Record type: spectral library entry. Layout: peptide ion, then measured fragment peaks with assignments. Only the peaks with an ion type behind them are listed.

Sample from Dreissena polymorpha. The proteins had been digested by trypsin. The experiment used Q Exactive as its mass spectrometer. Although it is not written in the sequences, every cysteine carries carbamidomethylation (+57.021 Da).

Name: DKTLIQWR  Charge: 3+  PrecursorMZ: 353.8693
84.045	15	immonium Q-NH3
84.081	22	immonium K-NH3
86.097	100	immonium L/I
88.039	1	a1
101.071	11	immonium Q
112.087	3	immonium R-NH3
158.092	11	y1-NH3
159.092	6	immonium W
175.119	23	y1
187.143	4	internal-TL-CO
215.138	3	internal-TL
226.118	4	b2-H2O
236.621	2	y3-NH3²⁺
244.129	8	b2
327.164	4	b3-H2O
343.233	1	internal-KTL
344.172	4	y2-NH3
345.176	8	b3
361.198	25	y2
430.267	3	a4
440.250	10	b4-H2O
458.260	16	b4
471.249	4	y3-H2O
472.230	23	y3-NH3
489.256	29	y3
Chance of being right: 0.99

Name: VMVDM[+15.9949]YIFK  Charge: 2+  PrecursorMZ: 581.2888
84.081	40	immonium K-NH3
86.097	80	immonium L/I
104.053	20	immonium M
120.081	40	immonium F
129.102	57	y1-H2O
130.087	9	y1-NH3
136.076	22	immonium Y
147.113	25	y1
203.121	100	a2
231.117	28	b2
263.070	8	internal-DM[+15.9949]
277.154	3	y2-NH3
294.181	24	y2
362.138	17	internal-VDM[+15.9949]
407.265	9	y3
426.132	9	internal-DM[+15.9949]Y
525.205	8	internal-VDM[+15.9949]Y
653.368	4	y5-CH4SO
717.355	7	y5
832.392	13	y6
867.458	22	y7-CH4SO
931.466	21	y7
1062.492	4	y8
Chance of being right: 0.99

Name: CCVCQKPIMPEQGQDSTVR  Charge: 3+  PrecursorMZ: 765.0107
175.119	29	y1
183.149	18	internal-PI-CO
199.108	10	internal-PE-CO
211.144	21	internal-PI
227.103	21	internal-PE
289.096	22	internal-CQ
321.069	35	b2
355.159	8	internal-PEQ
420.137	22	b3
462.269	34	y4
558.767	26	y10²⁺
577.294	10	y5
580.166	7	b4
708.225	6	b5
762.374	42	y7
873.407	23	y8-NH3
890.431	29	y8
1019.473	22	y9
1116.524	100	y10
1247.567	7	y11
1457.709	31	y13
Chance of being right: 0.99

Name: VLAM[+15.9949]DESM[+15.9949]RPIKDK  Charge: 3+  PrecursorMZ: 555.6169
129.102	100	y1-H2O
129.113	4	immonium R
130.086	30	y1-NH3
147.113	68	y1
185.165	80	a2
187.108	6	y3-NH3²⁺
213.160	28	b2
262.139	25	y2
390.237	5	y3
585.808	9	y10-CH4SO²⁺
617.812	12	y10²⁺
659.331	16	y11-CH4SO²⁺
691.329	5	y11²⁺
691.830	5	y11²⁺ 13C
694.846	41	y12-CH4SO²⁺
726.848	14	y12²⁺
783.381	5	y13²⁺
891.351	11	b8-H2O
926.546	4	y8-CH4SO
1170.619	10	y10-CH4SO
Chance of being right: 0.99